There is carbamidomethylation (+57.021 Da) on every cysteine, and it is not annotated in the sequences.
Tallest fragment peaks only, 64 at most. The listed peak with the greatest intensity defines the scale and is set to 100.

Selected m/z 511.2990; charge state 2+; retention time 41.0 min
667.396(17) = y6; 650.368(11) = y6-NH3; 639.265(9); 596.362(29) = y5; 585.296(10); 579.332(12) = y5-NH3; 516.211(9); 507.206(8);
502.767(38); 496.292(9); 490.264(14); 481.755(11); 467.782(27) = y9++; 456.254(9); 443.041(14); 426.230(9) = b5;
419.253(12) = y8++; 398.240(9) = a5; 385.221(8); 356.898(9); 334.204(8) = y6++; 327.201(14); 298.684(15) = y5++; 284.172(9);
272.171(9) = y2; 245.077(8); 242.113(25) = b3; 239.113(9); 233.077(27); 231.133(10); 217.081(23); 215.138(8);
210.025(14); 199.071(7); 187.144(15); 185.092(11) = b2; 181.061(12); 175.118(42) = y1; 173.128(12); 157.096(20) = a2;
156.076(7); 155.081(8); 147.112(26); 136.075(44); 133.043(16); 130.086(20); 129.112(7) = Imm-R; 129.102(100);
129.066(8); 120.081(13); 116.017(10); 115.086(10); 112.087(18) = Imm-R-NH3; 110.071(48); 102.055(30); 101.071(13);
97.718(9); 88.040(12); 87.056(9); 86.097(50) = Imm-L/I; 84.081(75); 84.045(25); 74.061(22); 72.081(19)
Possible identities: {"SPGLAPARPR": "confident"}
PTMs: none
Elemental formula: C44H76N16O12
Theoretical neutral mass: 1020.5829 Da
Mass error: +0.6 ppm
Bond coverage: 7 of 9
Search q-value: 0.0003
Measured neutral mass: 1020.583 Da
Order not shown by the fragments: P6-R8

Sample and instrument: The study covers Homo sapiens and Mus musculus. The peptides result from digestion with trypsin. Measurements were performed with Q Exactive as the instrument.